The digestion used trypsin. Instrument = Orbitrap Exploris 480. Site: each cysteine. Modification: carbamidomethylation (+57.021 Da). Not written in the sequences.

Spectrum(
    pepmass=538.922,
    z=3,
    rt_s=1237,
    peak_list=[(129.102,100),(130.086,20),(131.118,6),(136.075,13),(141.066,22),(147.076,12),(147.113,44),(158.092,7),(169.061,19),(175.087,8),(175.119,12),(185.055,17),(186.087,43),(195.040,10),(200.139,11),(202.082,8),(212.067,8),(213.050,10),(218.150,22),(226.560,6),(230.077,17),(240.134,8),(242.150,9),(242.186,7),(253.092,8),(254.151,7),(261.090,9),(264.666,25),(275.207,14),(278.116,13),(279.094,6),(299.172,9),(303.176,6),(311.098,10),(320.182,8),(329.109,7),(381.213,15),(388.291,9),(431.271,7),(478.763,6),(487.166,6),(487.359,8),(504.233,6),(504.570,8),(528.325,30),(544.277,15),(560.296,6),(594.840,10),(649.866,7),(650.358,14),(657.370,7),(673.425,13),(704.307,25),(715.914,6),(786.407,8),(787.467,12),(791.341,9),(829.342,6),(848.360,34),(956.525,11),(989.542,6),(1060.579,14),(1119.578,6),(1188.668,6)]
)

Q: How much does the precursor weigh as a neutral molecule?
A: From (m/z − 1.00728) × 3 we get 1613.744 Da.

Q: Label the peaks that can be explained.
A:
ion	m/z
y1	175.119
y2	303.176
y3	431.271
y4	528.325
y4++	264.666
y5	657.370
y6	786.407
y8	956.525
y8++	478.763
y9	1119.578
y9++	560.296
b7	829.342
y1-NH3	158.092
y5-H2O++	320.182
immonium Y	136.075

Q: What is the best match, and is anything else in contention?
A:
#1 NEDHYGLEEPKQR, probability 95%

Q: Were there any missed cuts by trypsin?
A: 1 in total, after K11.

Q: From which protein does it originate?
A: Lon protease (lon, H9UA14), residues 346 to 358.

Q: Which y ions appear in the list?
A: y1, y2, y3, y4, y5, y6, y8 and y9.